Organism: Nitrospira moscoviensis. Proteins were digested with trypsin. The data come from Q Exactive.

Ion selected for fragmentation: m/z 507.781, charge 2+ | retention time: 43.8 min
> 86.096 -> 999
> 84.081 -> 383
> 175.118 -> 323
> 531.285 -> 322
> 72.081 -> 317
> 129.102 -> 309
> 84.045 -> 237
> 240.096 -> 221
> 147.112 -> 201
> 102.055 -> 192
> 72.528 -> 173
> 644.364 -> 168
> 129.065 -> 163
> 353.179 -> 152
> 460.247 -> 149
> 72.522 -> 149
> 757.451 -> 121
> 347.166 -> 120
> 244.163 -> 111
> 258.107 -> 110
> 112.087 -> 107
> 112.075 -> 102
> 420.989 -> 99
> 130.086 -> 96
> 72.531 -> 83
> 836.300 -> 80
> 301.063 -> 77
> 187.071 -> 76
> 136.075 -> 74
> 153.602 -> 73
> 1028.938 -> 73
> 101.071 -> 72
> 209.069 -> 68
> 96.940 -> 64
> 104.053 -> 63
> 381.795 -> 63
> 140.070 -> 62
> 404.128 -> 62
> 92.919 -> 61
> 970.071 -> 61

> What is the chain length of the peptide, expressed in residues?
Residue count: 9.

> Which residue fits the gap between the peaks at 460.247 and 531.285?
A residue mass of 71.037, that of alanine (A), matches the observed gap of 71.038.

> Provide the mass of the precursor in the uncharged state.
In daltons, 1013.547, from (m/z − 1.00728) × 2.

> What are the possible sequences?
EQLLAIGDR
Estimated confidence: near certain

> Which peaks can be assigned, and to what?
imm(E-H2O) 84.05
imm(L/I) 86.10
imm(Q) 101.07
a1 102.06
imm(R-NH3) 112.09
y1 175.12
b2-H2O 240.10
b2 258.11
y3 347.17
b3-H2O 353.18
y4 460.25
y5 531.29
y6 644.36
y7 757.45

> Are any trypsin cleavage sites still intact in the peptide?
Missed sites: 0.

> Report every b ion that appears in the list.
b2.

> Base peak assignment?
The annotation at m/z 86.096 is imm(L/I), which stands for the immonium ion of leucine or isoleucine.

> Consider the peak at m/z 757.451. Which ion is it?
Peak at m/z 757.451, assigned y7: the last 7 residues (LLAIGDR), charge 1+.